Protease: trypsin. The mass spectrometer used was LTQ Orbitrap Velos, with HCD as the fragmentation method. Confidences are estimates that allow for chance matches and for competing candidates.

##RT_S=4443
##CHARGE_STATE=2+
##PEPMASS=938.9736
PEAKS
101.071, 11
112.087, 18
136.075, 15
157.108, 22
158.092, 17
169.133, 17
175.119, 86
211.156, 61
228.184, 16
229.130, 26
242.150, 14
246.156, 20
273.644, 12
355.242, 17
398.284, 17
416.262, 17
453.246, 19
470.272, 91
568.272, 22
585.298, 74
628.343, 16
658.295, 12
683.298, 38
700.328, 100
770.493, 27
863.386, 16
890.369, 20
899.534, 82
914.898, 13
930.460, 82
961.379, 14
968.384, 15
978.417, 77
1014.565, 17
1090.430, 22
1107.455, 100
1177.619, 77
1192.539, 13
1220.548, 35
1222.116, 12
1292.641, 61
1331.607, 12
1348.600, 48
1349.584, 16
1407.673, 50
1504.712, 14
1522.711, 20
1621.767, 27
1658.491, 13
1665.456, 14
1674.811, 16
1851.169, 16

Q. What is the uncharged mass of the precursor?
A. 1875.933 Da, which is the difference m/z − 1.00728 multiplied by 2.

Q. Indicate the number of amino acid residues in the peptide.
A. Residues: 16.

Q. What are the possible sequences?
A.
* RVVDDDYDEIQIAVAR | 99%

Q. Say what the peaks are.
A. {"imm(Q)": 101.071, "imm(R-NH3)": 112.087, "imm(Y)": 136.075, "y1-H2O": 157.108, "y1-NH3": 158.092, "y1": 175.119, "a2": 228.184, "y2-NH3": 229.130, "IQ internal": 242.150, "y2": 246.156, "b3": 355.242, "y4": 416.262, "b4-NH3": 453.246, "b4": 470.272, "b5-NH3": 568.272, "b5": 585.298, "b6-NH3": 683.298, "b6": 700.328, "y7": 770.493, "b7": 863.386, "y8": 899.534, "precursor-NH3²⁺": 930.460, "b8-NH3": 961.379, "b8": 978.417, "y9": 1014.565, "b9-NH3": 1090.430, "b9": 1107.455, "y10": 1177.619, "b10": 1220.548, "y11": 1292.641, "b11": 1348.600, "y12": 1407.673, "y13-H2O": 1504.712, "y13": 1522.711, "y14": 1621.767}

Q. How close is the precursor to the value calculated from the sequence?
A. Theoretical m/z 938.9736; mass error 0.0 ppm.

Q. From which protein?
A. Molybdenum cofactor biosynthesis protein (JK351_04385, A0A8T5CVB5), residues 75 to 90.

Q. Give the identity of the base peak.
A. The ion b9 gives the peak at m/z 1107.455; it corresponds to the first 9 residues (RVVDDDYDE), charge 1+.